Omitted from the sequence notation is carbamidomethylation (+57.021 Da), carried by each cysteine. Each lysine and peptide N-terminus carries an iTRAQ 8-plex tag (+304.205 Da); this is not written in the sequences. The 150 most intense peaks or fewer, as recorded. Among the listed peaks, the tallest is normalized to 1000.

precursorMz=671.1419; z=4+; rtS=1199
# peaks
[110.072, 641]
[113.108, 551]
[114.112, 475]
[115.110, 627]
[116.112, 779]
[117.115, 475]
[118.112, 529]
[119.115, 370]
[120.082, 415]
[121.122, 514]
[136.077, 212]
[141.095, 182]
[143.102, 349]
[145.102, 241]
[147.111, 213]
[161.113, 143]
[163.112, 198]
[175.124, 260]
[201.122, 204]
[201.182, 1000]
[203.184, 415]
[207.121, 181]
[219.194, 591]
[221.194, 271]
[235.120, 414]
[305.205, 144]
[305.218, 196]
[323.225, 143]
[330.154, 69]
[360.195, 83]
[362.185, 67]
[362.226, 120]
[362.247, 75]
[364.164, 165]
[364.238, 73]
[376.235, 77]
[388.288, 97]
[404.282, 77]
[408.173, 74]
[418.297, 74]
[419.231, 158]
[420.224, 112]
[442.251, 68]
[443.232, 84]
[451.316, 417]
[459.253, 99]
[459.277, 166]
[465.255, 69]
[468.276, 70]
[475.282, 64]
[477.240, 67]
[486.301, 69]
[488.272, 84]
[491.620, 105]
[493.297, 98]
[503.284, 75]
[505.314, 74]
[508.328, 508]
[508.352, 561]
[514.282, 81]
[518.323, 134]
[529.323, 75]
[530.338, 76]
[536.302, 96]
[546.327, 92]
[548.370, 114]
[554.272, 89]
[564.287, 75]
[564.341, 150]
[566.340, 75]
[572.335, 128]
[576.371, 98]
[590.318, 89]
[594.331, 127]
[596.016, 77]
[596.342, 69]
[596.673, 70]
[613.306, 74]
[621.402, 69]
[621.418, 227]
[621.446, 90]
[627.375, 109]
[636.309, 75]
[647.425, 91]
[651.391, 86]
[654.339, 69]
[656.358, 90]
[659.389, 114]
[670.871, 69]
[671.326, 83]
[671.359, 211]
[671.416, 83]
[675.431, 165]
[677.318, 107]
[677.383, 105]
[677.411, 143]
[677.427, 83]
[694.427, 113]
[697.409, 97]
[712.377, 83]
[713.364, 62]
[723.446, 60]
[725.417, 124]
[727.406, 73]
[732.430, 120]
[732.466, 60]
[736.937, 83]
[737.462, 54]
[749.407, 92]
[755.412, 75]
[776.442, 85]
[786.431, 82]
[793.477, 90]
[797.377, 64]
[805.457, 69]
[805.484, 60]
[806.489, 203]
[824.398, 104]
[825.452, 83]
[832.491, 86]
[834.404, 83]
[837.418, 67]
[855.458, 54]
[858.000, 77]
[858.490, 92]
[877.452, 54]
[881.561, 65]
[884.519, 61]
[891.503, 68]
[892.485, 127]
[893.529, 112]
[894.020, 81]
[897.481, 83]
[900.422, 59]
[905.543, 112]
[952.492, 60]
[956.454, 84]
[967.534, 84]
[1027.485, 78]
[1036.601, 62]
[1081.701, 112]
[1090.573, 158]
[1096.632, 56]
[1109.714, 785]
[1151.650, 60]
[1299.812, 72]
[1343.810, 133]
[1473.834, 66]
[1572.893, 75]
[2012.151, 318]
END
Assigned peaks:
451.316: y1 +K
621.418: y3 +LG
1096.632: y7
677.411: b4
1109.714: b5 +K
1343.810: b7 +PH
736.937: b8²⁺ +E
491.620: b8³⁺
793.477: b9²⁺ +L
529.323: b9³⁺
858.000: b10²⁺ +E
572.335: b10³⁺
893.529: b11²⁺ +A
596.016: b11³⁺
725.417: b14³⁺ +FQL
732.466: y4-NH3
546.327: b3-H2O
884.519: b11-H2O²⁺
364.164: PHE internal
110.072: immonium H
113.108: reporter ion
114.112: reporter ion
115.110: reporter ion
116.112: reporter ion
117.115: reporter ion
118.112: reporter ion
119.115: reporter ion
121.122: reporter ion
First choice: GTTLKPHELEAFQLGK
How sure: 0.99
Other possibilities: none
Modifications: only the fixed ones
Calculated monoisotopic mass: 2680.5680 Da
Explained intensity: 33%
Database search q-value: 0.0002
Residues whose order the peaks leave open: G1-L4, P6-H7, F12-Q13

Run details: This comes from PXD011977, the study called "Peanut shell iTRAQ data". Derived from Arachis hypogaea. Experimental condition: run type: fraction series; material: shell; extract: high-pH reversed-phase peptide fraction; itraq channels: mixed treatment conditions. The proteins had been digested by trypsin. Source instrument: TripleTOF 5600.